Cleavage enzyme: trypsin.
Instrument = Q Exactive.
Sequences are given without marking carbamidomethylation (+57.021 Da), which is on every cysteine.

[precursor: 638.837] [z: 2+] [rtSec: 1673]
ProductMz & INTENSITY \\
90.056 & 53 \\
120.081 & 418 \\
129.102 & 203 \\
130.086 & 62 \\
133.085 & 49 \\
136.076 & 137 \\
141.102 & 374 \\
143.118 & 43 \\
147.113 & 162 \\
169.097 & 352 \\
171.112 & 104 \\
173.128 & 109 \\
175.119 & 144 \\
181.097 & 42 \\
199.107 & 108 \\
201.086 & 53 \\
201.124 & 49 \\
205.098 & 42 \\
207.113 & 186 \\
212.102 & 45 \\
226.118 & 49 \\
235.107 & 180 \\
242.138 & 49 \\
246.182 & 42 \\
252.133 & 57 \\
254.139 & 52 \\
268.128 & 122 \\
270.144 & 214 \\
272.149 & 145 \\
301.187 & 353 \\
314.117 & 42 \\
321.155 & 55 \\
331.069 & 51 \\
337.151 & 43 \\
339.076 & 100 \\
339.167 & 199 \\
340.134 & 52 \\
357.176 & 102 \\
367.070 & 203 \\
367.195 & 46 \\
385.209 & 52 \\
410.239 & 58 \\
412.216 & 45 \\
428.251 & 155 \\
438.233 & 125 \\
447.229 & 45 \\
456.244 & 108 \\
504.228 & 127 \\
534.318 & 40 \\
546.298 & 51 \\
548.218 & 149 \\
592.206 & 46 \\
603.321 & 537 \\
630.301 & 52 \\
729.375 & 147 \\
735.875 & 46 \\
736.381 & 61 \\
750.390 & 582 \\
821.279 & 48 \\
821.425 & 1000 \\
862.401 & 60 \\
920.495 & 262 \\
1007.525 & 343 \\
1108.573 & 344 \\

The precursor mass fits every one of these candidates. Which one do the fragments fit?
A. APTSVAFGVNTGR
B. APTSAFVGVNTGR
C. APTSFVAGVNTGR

Answer: A (APTSVAFGVNTGR). How many b and y ions does each candidate match? 13 for A, 10 for B and 10 for C.

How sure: 0.99
Matched peaks: 821.425 [y8+], 750.390 [y7+], 603.321 [y6+], 120.081 [Imm-F], 141.102 [a2+], 169.097 [b2+], 1108.573 [y11+], 1007.525 [y10+], 920.495 [y9+], 270.144 [b3+], 339.167 [b4-H2O+], 428.251 [a5+], 175.119 [y1+], 438.233 [b5-H2O+], 456.244 [b5+], 199.107 [PT internal], 171.112 [VA internal], 357.176 [b4+], 252.133 [b3-H2O+], 385.209 [PTSV internal], 546.298 [y5+], 447.229 [y4+], 143.118 [VA-CO internal], 181.097 [PT-H2O internal], 205.098 [FG internal]